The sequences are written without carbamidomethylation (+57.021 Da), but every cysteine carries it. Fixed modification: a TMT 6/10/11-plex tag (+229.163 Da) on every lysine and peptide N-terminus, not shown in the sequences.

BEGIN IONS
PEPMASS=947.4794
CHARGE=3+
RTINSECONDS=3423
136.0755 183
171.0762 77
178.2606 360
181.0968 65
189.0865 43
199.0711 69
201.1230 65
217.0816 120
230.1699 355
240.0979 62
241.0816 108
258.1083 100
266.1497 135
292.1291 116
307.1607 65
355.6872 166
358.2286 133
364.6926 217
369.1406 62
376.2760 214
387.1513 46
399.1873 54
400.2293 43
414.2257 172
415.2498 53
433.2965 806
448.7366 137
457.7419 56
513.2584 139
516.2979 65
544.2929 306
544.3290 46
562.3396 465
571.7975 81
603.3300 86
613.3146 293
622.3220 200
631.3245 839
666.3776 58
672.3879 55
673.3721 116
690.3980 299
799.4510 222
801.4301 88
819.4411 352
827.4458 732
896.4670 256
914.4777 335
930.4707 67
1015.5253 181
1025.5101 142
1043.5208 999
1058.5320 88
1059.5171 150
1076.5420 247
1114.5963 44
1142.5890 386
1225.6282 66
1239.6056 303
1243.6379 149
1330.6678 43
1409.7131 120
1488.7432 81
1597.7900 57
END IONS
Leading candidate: QGESPVSEVTSTGLYQEEQEGK
Assignment confidence: 99%
Close rivals: none close
Modifications: only the fixed ones
Molecular formula: C115[13C]8H196N28[15N]2O46
Calculated monoisotopic mass: 2839.4129 Da
Mass error: +1.2 ppm
Intensity explained: 83%
Stretches of unproven order: P5-V6, Q16-E17
Ions assigned: 376.2760 is y1, 433.2965 is y2, 562.3396 is y3, 690.3980 is y4, 819.4411 is y5, 1076.5420 is y7, 1239.6056 is y8, 1409.7131 is y10, 1597.7900 is y12, 358.2286 is b1, 415.2498 is b2, 544.2929 is b3, 631.3245 is b4, 827.4458 is b6, 914.4777 is b7, 1043.5208 is b8, 1142.5890 is b9, 1243.6379 is b10, 1330.6678 is b11, 1488.7432 is b13, 544.3290 is y3-H2O, 672.3879 is y4-H2O, 673.3721 is y4-NH3, 801.4301 is y5-H2O, 930.4707 is y6-H2O, 1058.5320 is y7-H2O, 1059.5171 is y7-NH3, 613.3146 is b4-H2O, 896.4670 is b7-H2O, 1025.5101 is b8-H2O, 1225.6282 is b10-H2O, 516.2979 is a3, 603.3300 is a4, 799.4510 is a6, 1015.5253 is a8, 1114.5963 is a9, 171.0762 is int(TS-H2O), 189.0865 is int(TS), 199.0711 is int(ES-H2O), 201.1230 is int(VT), 217.0816 is int(ES), 240.0979 is int(QE-H2O), 258.1083 is int(QE), 292.1291 is int(YQ), 369.1406 is int(QEE-H2O), 387.1513 is int(QEE), 136.0755 is immonium Y, 230.1699 is cleaved tag

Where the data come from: Material from Cricetulus griseus was analysed. Conditions of this sample: tmt channels: CHO-K1-IgG cells, CHL-YN-IgG cells, lung tissue (triplicates); fraction: 23. Peptides were generated by digestion with trypsin. Mass spectrometer: Orbitrap Fusion Lumos. Fragmentation method: HCD.